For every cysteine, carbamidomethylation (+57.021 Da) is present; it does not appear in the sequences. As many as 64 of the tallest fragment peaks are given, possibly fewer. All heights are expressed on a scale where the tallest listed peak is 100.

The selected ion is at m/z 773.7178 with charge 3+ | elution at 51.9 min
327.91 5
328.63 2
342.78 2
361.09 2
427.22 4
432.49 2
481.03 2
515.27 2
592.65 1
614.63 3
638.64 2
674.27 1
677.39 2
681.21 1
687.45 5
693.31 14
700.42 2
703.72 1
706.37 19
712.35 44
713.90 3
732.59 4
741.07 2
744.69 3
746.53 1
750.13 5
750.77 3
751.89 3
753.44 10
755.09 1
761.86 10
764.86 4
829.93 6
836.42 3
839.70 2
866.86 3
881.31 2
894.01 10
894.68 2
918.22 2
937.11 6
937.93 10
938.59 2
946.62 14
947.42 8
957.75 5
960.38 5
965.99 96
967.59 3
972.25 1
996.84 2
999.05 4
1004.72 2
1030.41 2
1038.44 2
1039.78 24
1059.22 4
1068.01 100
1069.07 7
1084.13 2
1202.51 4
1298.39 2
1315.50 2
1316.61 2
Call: ALGFGSDDQILEIFGDHESLR - fairly high, 90%
Modified residues: none | Chemical formula: C102H155N27O35 | Mass error: +5.9 ppm | Share of listed intensity explained: 62% | From protein: DNA-directed RNA polymerase subunit beta (rpoB, A0A2T5IJE2) | Observed mass: 2318.132 Da
Annotated peaks:
| m/z | ion |
|---|---|
| 960.38 | y8+ |
| 1202.51 | y10+ +EI |
| 836.42 | y14++ |
| 894.01 | y15++ +D |
| 937.93 | y16++ +S |
| 965.99 | y17++ +G |
| 1039.78 | y18++ +F |
| 693.31 | y18+++ |
| 1068.01 | y19++ +G |
| 712.35 | y19+++ |
| 515.27 | b6-H2O+ |

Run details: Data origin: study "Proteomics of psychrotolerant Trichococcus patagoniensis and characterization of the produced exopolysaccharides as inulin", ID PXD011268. Sample origin: Trichococcus patagoniensis. Sample details: strain: DSM 18806T; material: cells; treatment: growth at 30 °C; extract: French press lysate, in-gel tryptic digest; fraction: gel slice a. Digestion was done with trypsin. Acquired on LTQ Orbitrap with CID. Fragment m/z values are accurate only to about 0.5.